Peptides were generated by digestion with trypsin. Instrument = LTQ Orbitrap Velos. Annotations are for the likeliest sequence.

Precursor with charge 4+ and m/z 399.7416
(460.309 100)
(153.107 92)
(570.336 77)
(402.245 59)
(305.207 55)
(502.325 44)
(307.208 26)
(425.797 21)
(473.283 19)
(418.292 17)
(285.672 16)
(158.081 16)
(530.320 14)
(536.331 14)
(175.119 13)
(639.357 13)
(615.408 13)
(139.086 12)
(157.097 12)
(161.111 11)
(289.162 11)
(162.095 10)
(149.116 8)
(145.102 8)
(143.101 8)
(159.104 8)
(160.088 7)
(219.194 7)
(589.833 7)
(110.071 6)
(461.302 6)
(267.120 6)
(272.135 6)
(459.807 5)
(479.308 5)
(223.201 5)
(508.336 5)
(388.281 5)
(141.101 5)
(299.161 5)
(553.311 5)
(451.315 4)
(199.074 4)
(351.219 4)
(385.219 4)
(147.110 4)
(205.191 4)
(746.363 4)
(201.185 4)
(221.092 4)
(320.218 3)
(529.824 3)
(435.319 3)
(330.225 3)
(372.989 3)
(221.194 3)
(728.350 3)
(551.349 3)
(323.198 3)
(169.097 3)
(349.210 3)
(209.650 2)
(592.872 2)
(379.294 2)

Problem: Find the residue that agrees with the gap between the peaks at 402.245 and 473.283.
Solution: Here the gap is 71.038, a match for alanine (A) with its residue mass of 71.037.

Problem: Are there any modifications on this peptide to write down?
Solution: Yes: an iTRAQ 8-plex tag on the N-terminus, an iTRAQ 8-plex tag on K2, carbamidomethylation on C3 and oxidation on P4.

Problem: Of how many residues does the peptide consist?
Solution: Residues: 8.

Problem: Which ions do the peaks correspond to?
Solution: 175.119 [y1] | 289.162 [y2] | 402.245 [y3] | 473.283 [y4] | 746.363 [y6] | 589.833 [y7²⁺] | 418.292 [b1] | 425.797 [b2²⁺] | 272.135 [y2-NH3] | 385.219 [y3-NH3]

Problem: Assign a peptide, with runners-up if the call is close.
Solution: (+304.21)-IK(+304.21)C(+57.02)P(+15.99)ALNR (probable)